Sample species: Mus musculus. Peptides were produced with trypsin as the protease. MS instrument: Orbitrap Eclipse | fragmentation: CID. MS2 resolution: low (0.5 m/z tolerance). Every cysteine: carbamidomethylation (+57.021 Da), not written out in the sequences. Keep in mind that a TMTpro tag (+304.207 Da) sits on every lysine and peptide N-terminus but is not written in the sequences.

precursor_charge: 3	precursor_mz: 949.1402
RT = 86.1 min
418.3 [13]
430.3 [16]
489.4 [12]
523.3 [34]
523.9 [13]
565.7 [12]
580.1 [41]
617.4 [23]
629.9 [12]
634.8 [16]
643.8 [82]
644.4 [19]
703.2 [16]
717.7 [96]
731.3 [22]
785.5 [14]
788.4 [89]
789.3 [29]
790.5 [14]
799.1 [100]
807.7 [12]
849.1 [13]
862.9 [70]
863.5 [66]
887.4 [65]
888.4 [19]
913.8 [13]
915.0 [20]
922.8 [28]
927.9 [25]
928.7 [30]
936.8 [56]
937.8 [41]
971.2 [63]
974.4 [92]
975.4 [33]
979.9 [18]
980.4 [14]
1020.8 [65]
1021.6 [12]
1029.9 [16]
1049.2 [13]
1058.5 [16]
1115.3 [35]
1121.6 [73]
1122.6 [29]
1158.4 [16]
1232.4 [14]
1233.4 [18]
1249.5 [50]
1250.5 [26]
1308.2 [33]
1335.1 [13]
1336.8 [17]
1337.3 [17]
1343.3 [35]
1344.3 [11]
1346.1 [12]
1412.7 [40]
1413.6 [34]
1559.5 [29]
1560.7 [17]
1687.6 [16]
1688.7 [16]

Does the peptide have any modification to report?
No modifications to list.

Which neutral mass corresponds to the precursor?
Evaluating 3 × (m/z − 1.00728) gives 2844.399 Da.

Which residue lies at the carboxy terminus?
Arginine, symbol R.

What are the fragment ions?
b1 418.3 | b2 or y4 489.4 | b7^2 523.3 | b8^2 580.1 | y5 617.4 | b9^2 643.8 | b10^2 717.7 | y6 731.3 | y7 788.4 | y7 M+1 789.3 | b11^2 799.1 | b12^2 862.9 | y8 or b5 887.4 | b13^2 936.8 | b14-18^2 or y17-18^2 971.2 | y9 974.4 | y9 M+1 975.4 | y17^2 or b14^2 979.9 | b15^2 1029.9 | b16^2 1058.5 | b17^2 1115.3 | y10 1121.6 | y10 M+1 1122.6 | b8 1158.4 | y11 1249.5 | y11 M+1 1250.5 | y12 1412.7 | y12 M+1 1413.6 | y13 1559.5 | y14 1687.6 | y14 M+1 1688.7

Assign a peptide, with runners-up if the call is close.
#1 LACTHTGIQFYQFSVGNQQEGR [confident, 99%]

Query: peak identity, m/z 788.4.
m/z 788.4, ion y7, the last 7 residues (GNQQEGR), charge 1+.

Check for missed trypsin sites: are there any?
No missed cleavages.

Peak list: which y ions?
y5, y6, y7, y9, y10, y11, y12, y13 and y14.